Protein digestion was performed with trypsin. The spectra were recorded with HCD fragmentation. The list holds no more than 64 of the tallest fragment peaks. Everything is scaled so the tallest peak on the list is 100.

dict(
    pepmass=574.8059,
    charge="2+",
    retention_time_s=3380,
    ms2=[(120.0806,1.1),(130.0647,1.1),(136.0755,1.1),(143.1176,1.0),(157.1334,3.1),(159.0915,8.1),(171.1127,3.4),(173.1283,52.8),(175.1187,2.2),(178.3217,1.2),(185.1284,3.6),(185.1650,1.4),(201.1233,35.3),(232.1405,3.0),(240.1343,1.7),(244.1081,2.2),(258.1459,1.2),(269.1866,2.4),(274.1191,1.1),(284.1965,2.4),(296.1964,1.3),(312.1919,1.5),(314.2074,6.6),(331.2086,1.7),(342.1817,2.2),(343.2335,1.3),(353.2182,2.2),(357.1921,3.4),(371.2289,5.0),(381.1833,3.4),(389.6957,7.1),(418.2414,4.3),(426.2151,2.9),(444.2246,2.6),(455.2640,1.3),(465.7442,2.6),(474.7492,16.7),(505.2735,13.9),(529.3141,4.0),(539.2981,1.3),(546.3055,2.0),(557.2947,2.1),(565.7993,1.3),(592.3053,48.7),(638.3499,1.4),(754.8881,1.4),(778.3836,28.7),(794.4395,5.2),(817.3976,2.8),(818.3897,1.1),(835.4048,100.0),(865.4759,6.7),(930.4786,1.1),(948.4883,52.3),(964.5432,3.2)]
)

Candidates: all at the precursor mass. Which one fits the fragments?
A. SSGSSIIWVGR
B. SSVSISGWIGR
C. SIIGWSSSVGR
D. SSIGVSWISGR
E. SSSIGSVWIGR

C.

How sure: secure, 99%
Annotation:
835.4048	y8
173.1283	a2
948.4883	y9
592.3053	y6
201.1233	b2
778.3836	y7
474.7492	y9++
505.2735	y5
159.0915	Imm-W
389.6957	y7++
314.2074	b3
371.2289	b4
418.2414	y4
381.1833	y7-NH3++
357.1921	IGW internal
171.1127	IG internal
232.1405	y2
817.3976	y8-H2O
444.2246	IGWS internal
465.7442	y9-H2O++
284.1965	IIG internal
244.1081	GW internal
353.2182	b4-H2O
175.1187	y1
331.2086	y3
539.2981	b5-H2O
565.7993	precursor-H2O++
296.1964	b3-H2O
343.2335	a4
930.4786	y9-H2O
274.1191	WS internal
143.1176	IG-CO internal